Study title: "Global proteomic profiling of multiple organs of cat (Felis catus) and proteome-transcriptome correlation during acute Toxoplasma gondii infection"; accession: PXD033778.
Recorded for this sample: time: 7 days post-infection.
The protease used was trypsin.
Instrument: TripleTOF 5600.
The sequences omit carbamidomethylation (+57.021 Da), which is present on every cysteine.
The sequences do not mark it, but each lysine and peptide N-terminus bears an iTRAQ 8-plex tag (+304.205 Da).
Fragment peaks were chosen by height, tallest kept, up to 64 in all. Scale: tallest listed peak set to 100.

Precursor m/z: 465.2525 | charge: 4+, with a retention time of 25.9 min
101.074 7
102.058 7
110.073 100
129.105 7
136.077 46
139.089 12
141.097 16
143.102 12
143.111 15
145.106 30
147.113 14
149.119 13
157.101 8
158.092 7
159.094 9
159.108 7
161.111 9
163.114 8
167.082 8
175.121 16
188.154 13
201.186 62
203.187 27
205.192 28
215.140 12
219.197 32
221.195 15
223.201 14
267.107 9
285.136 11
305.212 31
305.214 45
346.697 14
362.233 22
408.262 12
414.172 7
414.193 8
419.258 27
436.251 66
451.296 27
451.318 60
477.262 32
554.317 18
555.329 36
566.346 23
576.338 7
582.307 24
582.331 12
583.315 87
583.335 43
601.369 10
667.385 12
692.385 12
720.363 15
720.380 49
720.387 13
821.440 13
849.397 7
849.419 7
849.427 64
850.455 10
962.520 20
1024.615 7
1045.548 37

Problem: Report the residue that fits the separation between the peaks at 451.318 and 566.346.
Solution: The separation is 115.028, consistent with aspartate (D) at residue mass 115.027.

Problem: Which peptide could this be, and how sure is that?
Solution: MFHELTQTDK
Est. probability: 0.99

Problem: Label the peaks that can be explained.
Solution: {"110.073": "immonium H", "305.212": "cleaved tag", "408.262": "a1", "436.251": "b1", "451.318": "y1", "555.329": "a2", "566.346": "y2", "583.315": "b2", "667.385": "y3", "692.385": "a3", "720.380": "b3", "849.419": "b4", "962.520": "b5", "1045.548": "b6-H2O"}